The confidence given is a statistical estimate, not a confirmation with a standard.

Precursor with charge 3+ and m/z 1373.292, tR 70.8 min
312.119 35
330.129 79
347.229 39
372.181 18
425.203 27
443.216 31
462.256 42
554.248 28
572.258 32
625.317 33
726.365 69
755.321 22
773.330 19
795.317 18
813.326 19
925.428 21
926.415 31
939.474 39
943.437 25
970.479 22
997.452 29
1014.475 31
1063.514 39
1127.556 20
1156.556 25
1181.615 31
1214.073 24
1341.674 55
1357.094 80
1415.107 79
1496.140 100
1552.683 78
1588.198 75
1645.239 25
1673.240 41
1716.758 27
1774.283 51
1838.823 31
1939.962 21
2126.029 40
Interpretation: EAELENSGLALYDGNDDADGETETGEIQNKNVTYDLSK
Match probability: 99%
Modifications: none
Elemental formula: C171H265N45O73
Bond coverage: 19 of 37
From protein: Zinc finger CCHC domain-containing protein 8 (Zcchc8, Q9CYA6)
Residues: 328-365
Taxon: Mus musculus
Observed mass: 4116.854 Da
Order not shown by the fragments: E1-E3, G8-L9, Y12-D13, G14-D16, A18-D19, G20-E21, T22-Q28, N29-K30, N31-V32, L36-K38
Assigned peaks: 312.119 = b(3)-H2O, 330.129 = b(3), 347.229 = y(3), 425.203 = b(4)-H2O, 443.216 = b(4), 462.256 = y(4), 554.248 = b(5)-H2O, 572.258 = b(5), 625.317 = y(5), 726.365 = y(6), 755.321 = b(7)-H2O, 773.330 = b(7), 813.326 = b(8)-NH3, 925.428 = b(9)-H2O, 926.415 = b(9)-NH3, 939.474 = y(8), 943.437 = b(9), 970.479 = y(17)++, 997.452 = b(10)-NH3, 1014.475 = b(10), 1063.514 = y(19)++, 1127.556 = b(11), 1156.556 = y(21)++, 1181.615 = y(10), 1214.073 = y(22)++, 1357.094 = y(25)++, 1496.140 = y(27)++, 1552.683 = y(28)++, 1588.198 = y(29)++, 1673.240 = y(31)++, 1716.758 = y(32)++, 1939.962 = y(17), 2126.029 = y(19)

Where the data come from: The sample originates from Mus musculus. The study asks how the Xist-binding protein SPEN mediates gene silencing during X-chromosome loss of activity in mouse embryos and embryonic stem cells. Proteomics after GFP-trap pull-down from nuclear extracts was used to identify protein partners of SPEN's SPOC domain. Recorded for this sample: material: nuclear extract; extract: GFP-trap immunoprecipitate. Digest: trypsin. The instrument in this experiment was Q Exactive HF-X; ions were fragmented by HCD.